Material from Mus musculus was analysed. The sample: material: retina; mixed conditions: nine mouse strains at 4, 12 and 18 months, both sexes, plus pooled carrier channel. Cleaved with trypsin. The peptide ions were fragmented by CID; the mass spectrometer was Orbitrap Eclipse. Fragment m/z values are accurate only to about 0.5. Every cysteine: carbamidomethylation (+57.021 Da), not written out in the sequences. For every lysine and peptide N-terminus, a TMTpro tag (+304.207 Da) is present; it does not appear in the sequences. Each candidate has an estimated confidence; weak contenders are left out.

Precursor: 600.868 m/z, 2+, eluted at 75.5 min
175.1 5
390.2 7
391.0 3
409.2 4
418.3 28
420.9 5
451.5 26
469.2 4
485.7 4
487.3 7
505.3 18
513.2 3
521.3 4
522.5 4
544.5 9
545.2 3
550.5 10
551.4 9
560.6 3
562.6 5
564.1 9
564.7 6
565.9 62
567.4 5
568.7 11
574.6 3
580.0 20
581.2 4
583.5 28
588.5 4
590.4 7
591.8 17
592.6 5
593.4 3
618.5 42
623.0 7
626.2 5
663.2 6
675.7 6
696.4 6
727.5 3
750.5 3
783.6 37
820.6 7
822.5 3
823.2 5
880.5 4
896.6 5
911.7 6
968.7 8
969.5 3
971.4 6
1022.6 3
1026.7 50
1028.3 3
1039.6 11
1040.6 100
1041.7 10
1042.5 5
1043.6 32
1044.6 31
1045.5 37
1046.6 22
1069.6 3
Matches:
1. LSLPPVDR, 98%
Molecular formula: C48[13C]7H94N12[15N]2O15 | Explained intensity: 30% | Backbone bonds with an ion: 5 of 7 | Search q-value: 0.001 | Protein match: Puromycin-sensitive aminopeptidase (Npepps, Q11011) | Specificity: one end was not made by the enzyme
Peak identities: 175.1 -> y1, 418.3 -> b1, 469.2 -> y4-NH3, 505.3 -> b2, 583.5 -> y5, 591.8 -> prec-H2O++, 618.5 -> b3, 696.4 -> y6, 783.6 -> y7, 911.7 -> b6, 1026.7 -> b7